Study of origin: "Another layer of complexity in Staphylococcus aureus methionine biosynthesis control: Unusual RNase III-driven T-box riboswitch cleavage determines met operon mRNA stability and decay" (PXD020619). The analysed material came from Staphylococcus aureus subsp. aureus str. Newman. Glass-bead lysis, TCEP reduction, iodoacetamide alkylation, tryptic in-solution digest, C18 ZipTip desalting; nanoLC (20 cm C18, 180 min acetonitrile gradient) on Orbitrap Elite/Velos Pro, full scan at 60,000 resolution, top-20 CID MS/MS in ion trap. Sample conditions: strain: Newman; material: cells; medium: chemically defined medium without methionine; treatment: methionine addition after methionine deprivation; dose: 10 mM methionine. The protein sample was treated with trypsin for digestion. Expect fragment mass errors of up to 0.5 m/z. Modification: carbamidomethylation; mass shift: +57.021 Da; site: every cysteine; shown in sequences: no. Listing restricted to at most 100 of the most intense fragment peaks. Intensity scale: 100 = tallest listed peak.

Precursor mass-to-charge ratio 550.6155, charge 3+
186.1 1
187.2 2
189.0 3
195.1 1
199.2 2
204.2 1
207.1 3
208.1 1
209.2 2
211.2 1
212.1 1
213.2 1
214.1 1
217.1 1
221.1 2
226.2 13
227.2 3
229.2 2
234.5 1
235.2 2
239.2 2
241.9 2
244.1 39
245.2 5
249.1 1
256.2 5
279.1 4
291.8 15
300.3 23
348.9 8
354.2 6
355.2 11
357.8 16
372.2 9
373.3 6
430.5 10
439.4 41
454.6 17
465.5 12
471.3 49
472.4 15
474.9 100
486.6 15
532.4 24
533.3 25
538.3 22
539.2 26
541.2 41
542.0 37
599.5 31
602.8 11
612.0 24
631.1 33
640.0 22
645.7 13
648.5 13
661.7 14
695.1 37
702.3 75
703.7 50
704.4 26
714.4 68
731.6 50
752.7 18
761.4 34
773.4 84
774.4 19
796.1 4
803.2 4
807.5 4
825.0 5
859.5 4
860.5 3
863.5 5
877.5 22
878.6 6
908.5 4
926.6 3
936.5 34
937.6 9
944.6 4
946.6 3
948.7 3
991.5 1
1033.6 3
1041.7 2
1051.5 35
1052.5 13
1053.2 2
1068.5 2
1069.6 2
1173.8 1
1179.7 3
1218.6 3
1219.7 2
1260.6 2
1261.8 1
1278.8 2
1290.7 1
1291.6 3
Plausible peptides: {"GMVREEAYDKVQPK": "99%"}
Mods: none | Elemental formula: C71H116N20O23S | Theoretical neutral mass: 1648.8243 Da | Precursor error: +0.2 ppm | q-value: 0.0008 | Protein match: Adenylosuccinate lyase (purB, Q99SX9) | Taxon: Staphylococcus aureus | Measured neutral mass: 1648.825 Da | Stretches of unproven order: G1-M2, V3-E5
Matched peaks: 244.1 (y2 +PK); 372.2 (y3 +Q); 471.3 (y4 +V); 599.5 (y5 +K); 300.3 (y5++); 714.4 (y6 +D); 357.8 (y6++); 877.5 (y7 +Y); 439.4 (y7++); 474.9 (y8++ +A); 539.2 (y9++ +E); 731.6 (y12++ +VRE); 189.0 (b2 +GM); 702.3 (b6); 773.4 (b7 +A); 936.5 (b8 +Y); 1051.5 (b9 +D); 1179.7 (b10 +K); 1278.8 (b11 +V); 640.0 (b11++); 703.7 (b12++ +Q); 752.7 (b13++ +P); 226.2 (y2-H2O); 355.2 (y3-NH3); 859.5 (y7-H2O); 430.5 (y7-H2O++); 631.1 (b11-H2O++); 695.1 (b12-H2O++); 472.4 (y4 13C); 774.4 (b7 13C); 878.6 (y7 13C); 937.6 (b8 13C); 1052.5 (b9 13C)